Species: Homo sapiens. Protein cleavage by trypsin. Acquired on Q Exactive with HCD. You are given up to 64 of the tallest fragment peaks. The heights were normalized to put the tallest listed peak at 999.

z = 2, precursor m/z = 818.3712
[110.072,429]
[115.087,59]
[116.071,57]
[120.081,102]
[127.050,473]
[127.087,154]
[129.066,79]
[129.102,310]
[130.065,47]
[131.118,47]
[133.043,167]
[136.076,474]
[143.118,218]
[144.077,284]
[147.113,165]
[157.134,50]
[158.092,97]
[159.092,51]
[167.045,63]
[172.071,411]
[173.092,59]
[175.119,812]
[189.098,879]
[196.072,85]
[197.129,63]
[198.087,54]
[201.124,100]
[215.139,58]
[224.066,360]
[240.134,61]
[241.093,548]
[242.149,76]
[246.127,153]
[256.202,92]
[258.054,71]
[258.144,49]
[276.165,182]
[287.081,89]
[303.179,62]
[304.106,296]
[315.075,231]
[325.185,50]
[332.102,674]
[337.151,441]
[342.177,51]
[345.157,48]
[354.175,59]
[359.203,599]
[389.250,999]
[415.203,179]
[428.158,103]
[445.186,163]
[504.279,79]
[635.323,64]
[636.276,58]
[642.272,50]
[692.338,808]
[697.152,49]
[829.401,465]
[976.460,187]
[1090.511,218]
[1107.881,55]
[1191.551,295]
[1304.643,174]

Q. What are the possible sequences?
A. [Carbamidomethyl]-NC[Carbamidomethyl]LTNFHGMDLTR, 90%

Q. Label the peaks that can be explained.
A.
- y_1, 175.12
- y_2, 276.17
- y_3, 389.25
- y_4, 504.28
- y_5, 635.32
- y_6, 692.34
- y_7, 829.40
- y_7(2+), 415.20
- y_8, 976.46
- y_9, 1090.51
- y_10, 1191.55
- y_11, 1304.64
- b_1, 172.07
- b_2, 332.10
- b_3, 445.19
- y_1-NH3, 158.09
- b_2-NH3, 315.08
- b_3-NH3, 428.16
- b_5-H2O, 642.27
- a_1, 144.08
- a_2, 304.11
- internal-LT-H2O, 197.13
- internal-LT, 215.14
- imm(H), 110.07
- imm(F), 120.08
- imm(C(cam)), 133.04

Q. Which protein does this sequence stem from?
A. Small ribosomal subunit protein eS1 (RPS3A, P61247), residues 95 to 107.

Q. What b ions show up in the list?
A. b1, b2 and b3.

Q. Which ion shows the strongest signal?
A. The ion at m/z 389.250 is y_3, corresponding to the last 3 residues (LTR), charge 1+.

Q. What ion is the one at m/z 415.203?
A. The ion at m/z 415.203 is y_7(2+), corresponding to the last 7 residues (HGMDLTR), charge 2+.